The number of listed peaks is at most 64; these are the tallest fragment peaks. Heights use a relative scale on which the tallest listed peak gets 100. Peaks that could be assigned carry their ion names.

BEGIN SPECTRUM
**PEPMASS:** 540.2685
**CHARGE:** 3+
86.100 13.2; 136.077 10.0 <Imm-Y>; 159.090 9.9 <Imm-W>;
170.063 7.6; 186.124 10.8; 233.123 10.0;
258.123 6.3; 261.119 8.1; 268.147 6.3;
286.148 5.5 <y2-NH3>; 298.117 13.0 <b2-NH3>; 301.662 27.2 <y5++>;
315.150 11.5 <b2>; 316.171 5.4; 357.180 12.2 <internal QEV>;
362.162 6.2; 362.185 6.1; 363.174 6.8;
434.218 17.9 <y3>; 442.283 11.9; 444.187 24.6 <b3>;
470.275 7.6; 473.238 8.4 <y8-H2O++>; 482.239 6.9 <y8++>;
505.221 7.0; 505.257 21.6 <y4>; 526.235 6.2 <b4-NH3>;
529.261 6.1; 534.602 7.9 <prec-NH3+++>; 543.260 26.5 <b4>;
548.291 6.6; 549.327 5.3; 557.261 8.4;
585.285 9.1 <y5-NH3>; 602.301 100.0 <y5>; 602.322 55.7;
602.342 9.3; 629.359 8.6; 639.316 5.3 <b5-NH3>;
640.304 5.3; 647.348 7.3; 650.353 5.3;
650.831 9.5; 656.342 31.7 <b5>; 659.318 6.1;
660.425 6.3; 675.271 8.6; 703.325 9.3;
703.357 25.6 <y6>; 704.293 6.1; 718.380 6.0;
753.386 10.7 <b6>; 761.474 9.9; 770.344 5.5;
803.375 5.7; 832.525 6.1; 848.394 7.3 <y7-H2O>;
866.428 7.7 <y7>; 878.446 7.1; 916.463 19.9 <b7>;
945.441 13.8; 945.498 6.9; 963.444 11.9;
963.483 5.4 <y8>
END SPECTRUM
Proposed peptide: WQEVIPYTPAMQR
Conf.: 0.99
Runners-up: none
Modified residues: none
Chemical formula: C74H111N19O20S
Mass error: -8.4 ppm
Backbone bonds with an ion: 9 of 12
Source protein: Heme oxygenase 1 (HMOX1, P09601)
Taxon: Homo sapiens
Observed mass: 1617.784 Da

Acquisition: Taxon: Homo sapiens. The peptides come from proteins digested with trypsin. The instrument was TripleTOF 5600.